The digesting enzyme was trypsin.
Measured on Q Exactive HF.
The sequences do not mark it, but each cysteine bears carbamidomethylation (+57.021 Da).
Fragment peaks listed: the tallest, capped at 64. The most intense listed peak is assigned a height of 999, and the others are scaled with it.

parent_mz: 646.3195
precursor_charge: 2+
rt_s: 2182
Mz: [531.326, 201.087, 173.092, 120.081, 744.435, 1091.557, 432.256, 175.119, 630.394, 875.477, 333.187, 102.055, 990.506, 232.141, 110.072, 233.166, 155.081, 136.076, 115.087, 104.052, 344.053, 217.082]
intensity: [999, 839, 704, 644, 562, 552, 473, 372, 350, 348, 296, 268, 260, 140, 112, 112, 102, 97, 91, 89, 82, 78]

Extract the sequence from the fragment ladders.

Precursor neutral mass is 1290.624 Da (m/z 646.3195, charge state 2+).

We read the y series from the C-terminus, starting from water plus a proton (19.018):
y1 175.119: +156.101 = R
y2 232.141: +57.022 = G
y3 333.187: +101.046 = T
y4 432.256: +99.069 = V
y5 531.326: +99.070 = V
y6 630.394: +99.068 = V
y7 744.435: +114.041 = N
y8 875.477: +131.042 = M
y9 990.506: +115.029 = D
y10 1091.557: +101.051 = T
Delta (MH+ - last y): 200.07 = a gap (could be A + E, in either order)

What the steps support is (200.07 Da)TDMNVVVTGR; they leave the rest open.

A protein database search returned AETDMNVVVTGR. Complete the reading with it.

- AE: calculated 200.080, observed 200.07
Its calculated mass is 1290.624 Da, and the precursor gives 1290.624.

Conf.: 0.99
Fragment assignments: y5 = 531.326, b2 = 201.087, a2 = 173.092, y7 = 744.435, y10 = 1091.557, y4 = 432.256, y1 = 175.119, y6 = 630.394, y8 = 875.477, y3 = 333.187, E immonium = 102.055, y9 = 990.506, y2 = 232.141, M immonium = 104.052, internal-TD = 217.082